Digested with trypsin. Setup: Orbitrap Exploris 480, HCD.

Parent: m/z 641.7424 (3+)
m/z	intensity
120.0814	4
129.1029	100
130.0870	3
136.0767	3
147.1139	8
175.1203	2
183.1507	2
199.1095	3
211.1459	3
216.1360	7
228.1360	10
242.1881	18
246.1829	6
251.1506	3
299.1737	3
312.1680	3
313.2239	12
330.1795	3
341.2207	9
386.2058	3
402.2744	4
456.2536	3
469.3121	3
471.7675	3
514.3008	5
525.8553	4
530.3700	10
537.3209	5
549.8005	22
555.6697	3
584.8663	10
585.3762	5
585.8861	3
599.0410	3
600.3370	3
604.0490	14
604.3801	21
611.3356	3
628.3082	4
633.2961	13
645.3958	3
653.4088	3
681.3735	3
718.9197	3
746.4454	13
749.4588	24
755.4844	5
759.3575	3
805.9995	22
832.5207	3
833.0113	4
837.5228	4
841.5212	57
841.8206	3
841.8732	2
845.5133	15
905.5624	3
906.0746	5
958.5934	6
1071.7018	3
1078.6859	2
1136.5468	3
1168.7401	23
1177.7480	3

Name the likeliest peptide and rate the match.
IKALGGSKPLIVTDKGVVK
Reliability: 99%

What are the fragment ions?
129.10 [y1-H2O], 841.52 [y17++], 749.46 [y15++], 1168.74 [y11], 806.00 [y16++], 604.38 [y18+++ M+1], 242.19 [b2], 845.51 [y8], 604.05 [y18+++], 746.45 [y7], 313.22 [b3], 530.37 [y5], 584.87 [y11++], 228.14 [internal LGG], 147.11 [y1], 216.14 [internal SK], 958.59 [y9], 246.18 [y2], 755.48 [b8], 402.27 [y4], 833.01 [y17-NH3++], 130.09 [y1-NH3], 905.56 [y18++], 299.17 [internal ALGG], 211.15 [internal PL], 645.40 [y6], 832.52 [y17-H2O++], 330.18 [internal GGSK], 183.15 [internal PL-CO]